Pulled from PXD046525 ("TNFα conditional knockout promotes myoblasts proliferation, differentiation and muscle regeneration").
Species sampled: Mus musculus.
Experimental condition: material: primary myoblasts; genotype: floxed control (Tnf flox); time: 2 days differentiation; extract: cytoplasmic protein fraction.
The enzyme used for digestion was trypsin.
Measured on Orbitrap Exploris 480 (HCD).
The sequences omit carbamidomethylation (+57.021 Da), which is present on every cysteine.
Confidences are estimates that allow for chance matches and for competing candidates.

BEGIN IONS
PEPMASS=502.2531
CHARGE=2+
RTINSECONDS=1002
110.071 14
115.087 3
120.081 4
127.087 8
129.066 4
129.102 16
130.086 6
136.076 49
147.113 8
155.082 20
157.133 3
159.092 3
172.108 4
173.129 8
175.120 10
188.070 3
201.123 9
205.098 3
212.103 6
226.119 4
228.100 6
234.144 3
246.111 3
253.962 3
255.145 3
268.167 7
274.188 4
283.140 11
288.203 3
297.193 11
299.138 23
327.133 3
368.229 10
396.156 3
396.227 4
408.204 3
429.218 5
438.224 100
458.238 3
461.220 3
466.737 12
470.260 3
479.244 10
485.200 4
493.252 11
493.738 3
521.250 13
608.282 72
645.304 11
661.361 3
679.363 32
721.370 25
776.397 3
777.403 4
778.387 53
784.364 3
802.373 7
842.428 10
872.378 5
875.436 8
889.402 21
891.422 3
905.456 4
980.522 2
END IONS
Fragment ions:
175.12  y1+ +R
274.19  y2+ +V
521.25  y4+ +SC
608.28  y5+ +S
721.37  y6+ +L
778.39  y7+ +G
875.44  y8+ +P
438.22  y8++
466.74  y9++ +G
129.07  b2+ +AG
226.12  b3+ +P
283.14  b4+ +G
396.23  b5+ +L
429.22  y8-H2O++
255.15  a4+
368.23  a5+
493.25  precursor-H2O++
493.74  precursor-NH3++
127.09  int(GP-CO)
155.08  int(GP)
173.13  int(LS-CO)
201.12  int(LS)
212.10  int(GPG)
268.17  int(PGL)
Leading candidate: AGPGLSSCVR
ID confidence: confident
Elemental formula: C40H70N14O14S | Mass error: -0.0 ppm | Explained intensity: 57% | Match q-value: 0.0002 | Species: Mus musculus | Peptide ends: one end was not made by the enzyme